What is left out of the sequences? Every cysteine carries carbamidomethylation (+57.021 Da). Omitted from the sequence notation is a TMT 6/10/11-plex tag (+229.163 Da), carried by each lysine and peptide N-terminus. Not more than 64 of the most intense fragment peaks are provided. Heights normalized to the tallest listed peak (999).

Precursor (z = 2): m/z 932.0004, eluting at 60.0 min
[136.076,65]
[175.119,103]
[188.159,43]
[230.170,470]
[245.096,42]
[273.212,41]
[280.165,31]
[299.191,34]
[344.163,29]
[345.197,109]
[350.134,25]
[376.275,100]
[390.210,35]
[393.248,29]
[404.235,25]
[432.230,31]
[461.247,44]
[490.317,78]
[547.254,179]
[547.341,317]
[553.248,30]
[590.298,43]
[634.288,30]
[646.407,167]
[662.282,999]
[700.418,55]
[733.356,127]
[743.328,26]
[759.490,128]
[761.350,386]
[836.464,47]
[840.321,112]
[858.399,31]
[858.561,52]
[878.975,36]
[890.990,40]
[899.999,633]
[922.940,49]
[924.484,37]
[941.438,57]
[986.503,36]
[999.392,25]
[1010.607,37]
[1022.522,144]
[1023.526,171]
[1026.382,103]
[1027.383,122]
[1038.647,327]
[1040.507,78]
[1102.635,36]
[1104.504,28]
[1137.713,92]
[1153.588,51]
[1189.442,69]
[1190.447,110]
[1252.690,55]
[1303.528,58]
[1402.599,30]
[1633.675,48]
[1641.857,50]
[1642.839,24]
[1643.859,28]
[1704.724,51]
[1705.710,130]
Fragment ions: 376.275 is y1; 490.317 is y2; 547.341 is y3; 646.407 is y4; 759.490 is y5; 858.561 is y6; 1102.635 is y8; 345.197 is b1; 432.230 is b2; 547.254 is b3; 662.282 is b4; 761.350 is b5; 858.399 is b6; 1104.504 is b8; 1038.647 is y8-CH4SO; 1137.713 is y9-CH4SO; 941.438 is b7-CH4SO; 1040.507 is b8-CH4SO; 1153.588 is b9-CH4SO; 404.235 is a2; 634.288 is a4; 733.356 is a5; 899.999 is p-CH4SO^2+; 344.163 is int. VPM(+15.99); 230.170 is intact tag
Best hit: DSDDVPM(+15.99)VLVGNK (confidence 99%)
Elemental formula: C74[13C]8H137N17[15N]2O27S; Precursor mass error: +0.1 ppm; Intensity explained: 67%; Bonds covered: 12 of 12; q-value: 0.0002; Precursor neutral mass: 1861.986 Da

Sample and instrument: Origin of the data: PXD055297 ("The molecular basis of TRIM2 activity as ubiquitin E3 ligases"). Organisms in this study: Homo sapiens and Mus musculus. Experimental condition: method: TMT isobaric labelling, high pH reversed-phase fractionation, nanoLC-MS/MS DDA; fraction: fraction 10. enzyme=trypsin. Method used for fragmentation: HCD.